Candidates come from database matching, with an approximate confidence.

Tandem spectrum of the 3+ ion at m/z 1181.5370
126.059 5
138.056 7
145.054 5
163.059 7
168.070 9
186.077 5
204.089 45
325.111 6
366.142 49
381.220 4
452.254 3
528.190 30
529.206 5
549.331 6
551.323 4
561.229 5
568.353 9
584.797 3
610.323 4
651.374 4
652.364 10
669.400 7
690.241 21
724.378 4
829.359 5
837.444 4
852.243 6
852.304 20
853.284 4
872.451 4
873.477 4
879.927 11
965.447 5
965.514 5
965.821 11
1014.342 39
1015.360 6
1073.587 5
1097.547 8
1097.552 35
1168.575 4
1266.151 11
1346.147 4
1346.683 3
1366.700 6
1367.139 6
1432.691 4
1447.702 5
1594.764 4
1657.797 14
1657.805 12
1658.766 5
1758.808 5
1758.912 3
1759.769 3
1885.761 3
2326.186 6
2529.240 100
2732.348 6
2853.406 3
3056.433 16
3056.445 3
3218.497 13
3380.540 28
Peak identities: 2529.240 Y1; 366.142 HexHexNAc; 204.089 HexNAc; 1097.552 y9; 528.190 Hex2HexNAc; 3056.433 Y4; 1657.797 y15; 3218.497 Y5; 879.927 y16++; 652.364 b7-NH3; 568.353 b6; 138.056 HexNAc fragment; 669.400 b7; 2326.186 Y0; 2732.348 Y2; 186.077 HexNAc-H2O; 1447.702 Y3++; 1758.808 y16; 837.444 y7; 551.323 b6-NH3; 651.374 b7-H2O; 381.220 y3; 610.323 y5; 584.797 y10++
Proposed peptides:
1. VAVAN(+1216.42)ITPGSM(+15.99)TAPYLNTQSFK (0.90)
Modified residues: an N-glycan of composition HexNAc2Hex5 on N5 and oxidation on M11 | Intensity explained: 57% | Precursor neutral mass: 3541.589 Da | Order taken from the database: V1-I6, P8-T12, P14-Y15, L16-N17, T18-Q19, S20-K22

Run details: Experimental condition: organism: Hordeum vulgare; material: seed embryo; extract: phosphopeptide enrichment (HAMMOC). The protein sample was treated with trypsin for digestion. Measurements were performed with TripleTOF 5600 as the instrument.